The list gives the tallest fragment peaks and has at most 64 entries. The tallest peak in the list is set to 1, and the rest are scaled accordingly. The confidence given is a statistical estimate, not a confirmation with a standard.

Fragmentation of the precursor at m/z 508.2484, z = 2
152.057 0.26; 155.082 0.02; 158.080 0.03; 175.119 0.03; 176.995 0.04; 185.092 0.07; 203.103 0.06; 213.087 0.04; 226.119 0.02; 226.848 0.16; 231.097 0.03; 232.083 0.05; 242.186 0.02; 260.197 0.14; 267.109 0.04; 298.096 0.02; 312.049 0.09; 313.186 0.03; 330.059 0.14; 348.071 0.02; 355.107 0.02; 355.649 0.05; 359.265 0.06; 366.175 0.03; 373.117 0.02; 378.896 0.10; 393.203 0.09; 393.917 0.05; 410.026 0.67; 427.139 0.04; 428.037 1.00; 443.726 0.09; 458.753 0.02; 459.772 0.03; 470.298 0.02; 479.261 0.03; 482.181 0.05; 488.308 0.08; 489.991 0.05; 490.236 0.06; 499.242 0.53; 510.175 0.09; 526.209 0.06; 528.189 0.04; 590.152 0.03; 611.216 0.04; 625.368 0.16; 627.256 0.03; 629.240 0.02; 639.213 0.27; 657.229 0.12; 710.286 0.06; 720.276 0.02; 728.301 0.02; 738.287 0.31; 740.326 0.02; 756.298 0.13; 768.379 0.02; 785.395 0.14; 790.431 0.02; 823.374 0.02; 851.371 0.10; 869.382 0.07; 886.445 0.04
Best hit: ETC[+57.0215]HEVLK - 99%
PTMs: carbamidomethylation on C3 | Elemental formula: C42H70N12O15S | Monoisotopic mass: 1014.4804 Da | Bonds covered: 7 of 7 | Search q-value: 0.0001 | Protein match: Citrate synthase (gltA, P0ABH7) | Position in protein: 321-328 | Stretches of unproven order: none
Identified fragments:
152.057 0.26 none; 155.082 0.02 none; 158.080 0.03 none; 175.119 0.03 none; 176.995 0.04 none; 185.092 0.07 none; 203.103 0.06 a2+; 213.087 0.04 b2-H2O+; 226.119 0.02 none; 226.848 0.16 none; 231.097 0.03 b2+; 232.083 0.05 none; 242.186 0.02 y2-H2O+; 260.197 0.14 y2+; 267.109 0.04 int HE; 298.096 0.02 int C[+57.0215]H; 312.049 0.09 none; 313.186 0.03 y5++; 330.059 0.14 none; 348.071 0.02 none; 355.107 0.02 none; 355.649 0.05 none; 359.265 0.06 y3+; 366.175 0.03 int HEV; 373.117 0.02 b3-H2O+; 378.896 0.10 none; 393.203 0.09 y6++; 393.917 0.05 none; 410.026 0.67 none; 427.139 0.04 int C[+57.0215]HE; 428.037 1.00 none; 443.726 0.09 y7++; 458.753 0.02 none; 459.772 0.03 none; 470.298 0.02 y4-H2O+; 479.261 0.03 int HEVL; 482.181 0.05 none; 488.308 0.08 y4+; 489.991 0.05 none; 490.236 0.06 none; 499.242 0.53 parent-H2O++; 510.175 0.09 b4-H2O+; 526.209 0.06 int C[+57.0215]HEV; 528.189 0.04 b4+; 590.152 0.03 none; 611.216 0.04 none; 625.368 0.16 y5+; 627.256 0.03 none; 629.240 0.02 none; 639.213 0.27 b5-H2O+; 657.229 0.12 b5+; 710.286 0.06 none; 720.276 0.02 none; 728.301 0.02 a6+; 738.287 0.31 b6-H2O+; 740.326 0.02 none; 756.298 0.13 b6+; 768.379 0.02 none; 785.395 0.14 y6+; 790.431 0.02 none; 823.374 0.02 none; 851.371 0.10 b7-H2O+; 869.382 0.07 b7+; 886.445 0.04 y7+

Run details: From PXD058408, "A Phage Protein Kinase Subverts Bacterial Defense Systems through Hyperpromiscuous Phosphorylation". The origin of the sample is Escherichia coli. The sample: material: cells. Enzyme used for proteolysis: trypsin. Fragmented using HCD.